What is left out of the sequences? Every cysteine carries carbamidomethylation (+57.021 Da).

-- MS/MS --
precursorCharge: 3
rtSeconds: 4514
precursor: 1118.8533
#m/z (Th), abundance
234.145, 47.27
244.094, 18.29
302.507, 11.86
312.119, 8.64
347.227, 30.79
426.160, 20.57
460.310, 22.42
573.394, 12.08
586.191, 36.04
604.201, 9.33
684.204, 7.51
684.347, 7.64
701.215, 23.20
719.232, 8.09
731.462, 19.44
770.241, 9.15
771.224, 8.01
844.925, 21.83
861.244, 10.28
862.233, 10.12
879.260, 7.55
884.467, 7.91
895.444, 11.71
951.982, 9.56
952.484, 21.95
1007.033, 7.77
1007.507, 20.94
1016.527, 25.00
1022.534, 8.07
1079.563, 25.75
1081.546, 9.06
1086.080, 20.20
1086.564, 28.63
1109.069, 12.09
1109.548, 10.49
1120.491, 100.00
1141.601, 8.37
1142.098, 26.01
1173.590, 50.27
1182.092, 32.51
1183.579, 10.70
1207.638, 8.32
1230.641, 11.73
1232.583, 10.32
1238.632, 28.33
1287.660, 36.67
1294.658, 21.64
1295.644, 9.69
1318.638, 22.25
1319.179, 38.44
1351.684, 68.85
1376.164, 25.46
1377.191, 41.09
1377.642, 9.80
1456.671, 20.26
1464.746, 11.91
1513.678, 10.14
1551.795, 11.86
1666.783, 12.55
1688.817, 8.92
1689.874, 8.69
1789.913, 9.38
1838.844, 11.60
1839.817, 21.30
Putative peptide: EAENCDCIQGFQLTHSLGGGTGSGM(ox)GTLLLSK
How sure: firm, 99%
Modified residues: oxidation on M25 | Monoisotopic mass: 3353.5326 Da | Explained intensity: 54% | Bonds covered: 18 of 31 | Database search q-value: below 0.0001 | Protein: Tubulin beta chain (100113958, A0A7M7LMH5) | Organism: Nasonia vitripennis | Observed mass: 3353.538 Da | Order not fixed by the main ion series: E1-C5, Q9-Q12, G19-T21, S23-M25, G26-T27, S31-K32
Annotation:
234.145,y2
312.119,b3-H2O
347.227,y3
426.160,b4-H2O
460.310,y4
573.394,y5
586.191,b5-H2O
604.201,b5
701.215,b6-H2O
719.232,b6
731.462,y7
844.925,y18 2+
861.244,b7-H2O
862.233,b7-NH3
879.260,b7
895.444,y19 2+
951.982,y20 2+
1007.033,y21-H2O 2+
1007.507,y21-NH3 2+
1022.534,y10
1079.563,y11
1109.069,y23-H2O 2+
1109.548,y23-NH3 2+
1173.590,y24-NH3 2+
1182.092,y24 2+
1238.632,y25 2+
1294.658,y14
1318.638,y26 2+
1351.684,y15
1376.164,y27 2+
1464.746,y16
1551.795,y17
1789.913,y19

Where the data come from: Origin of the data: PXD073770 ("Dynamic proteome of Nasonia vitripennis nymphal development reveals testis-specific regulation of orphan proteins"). Source species: Nasonia vitripennis. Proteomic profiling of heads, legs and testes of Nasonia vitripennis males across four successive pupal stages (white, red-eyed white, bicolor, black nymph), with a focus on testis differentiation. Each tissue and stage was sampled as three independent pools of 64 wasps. Proteins were digested with trypsin. For these measurements the instrument was Q Exactive HF.